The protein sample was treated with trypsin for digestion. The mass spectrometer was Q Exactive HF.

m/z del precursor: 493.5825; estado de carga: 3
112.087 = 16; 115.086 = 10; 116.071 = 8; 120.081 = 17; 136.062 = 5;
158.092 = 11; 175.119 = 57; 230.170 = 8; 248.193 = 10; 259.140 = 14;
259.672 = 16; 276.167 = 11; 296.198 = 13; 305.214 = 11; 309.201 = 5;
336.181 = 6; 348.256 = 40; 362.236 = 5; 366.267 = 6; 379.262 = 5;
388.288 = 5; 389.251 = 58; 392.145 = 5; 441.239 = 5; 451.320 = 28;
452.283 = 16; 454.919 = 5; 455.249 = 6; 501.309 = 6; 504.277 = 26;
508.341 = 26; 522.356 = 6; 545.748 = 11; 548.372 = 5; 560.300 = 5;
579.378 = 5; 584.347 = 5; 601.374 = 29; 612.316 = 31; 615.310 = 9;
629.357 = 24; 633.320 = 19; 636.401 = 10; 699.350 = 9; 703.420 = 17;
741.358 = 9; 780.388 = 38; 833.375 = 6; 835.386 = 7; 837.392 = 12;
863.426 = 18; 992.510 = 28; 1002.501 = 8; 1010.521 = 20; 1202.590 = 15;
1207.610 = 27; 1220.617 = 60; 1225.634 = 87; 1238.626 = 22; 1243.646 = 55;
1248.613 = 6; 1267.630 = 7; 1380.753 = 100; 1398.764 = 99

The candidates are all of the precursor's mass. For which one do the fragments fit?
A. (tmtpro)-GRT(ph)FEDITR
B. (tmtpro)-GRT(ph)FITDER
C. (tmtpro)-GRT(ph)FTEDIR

Candidate A. Series b and y, matched ions: 10 for A, 6 for B and 6 for C.

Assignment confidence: 0.99
Explained peaks:
| m/z | ion |
|---|---|
| 175.119 | y1 +R |
| 276.167 | y2 +T |
| 389.251 | y3 +I |
| 504.277 | y4 +D |
| 633.320 | y5 +E |
| 780.388 | y6 +F |
| 362.236 | b1 +(tmtpro)-G |
| 259.672 | b2(2+) +R |
| 699.350 | b3 +T(ph) |
| 545.748 | b6(2+) +FED |
| 158.092 | y1-17 |
| 259.140 | y2-17 |
| 615.310 | y5-18 |
| 863.426 | y7-98 |
| 501.309 | b2-17 |
| 601.374 | b3-98 |
| 992.510 | b6-98 |
| 392.145 | internal-FED |
| 112.087 | Imm-R-17 |
| 120.081 | Imm-F |
| 305.214 | intact tag |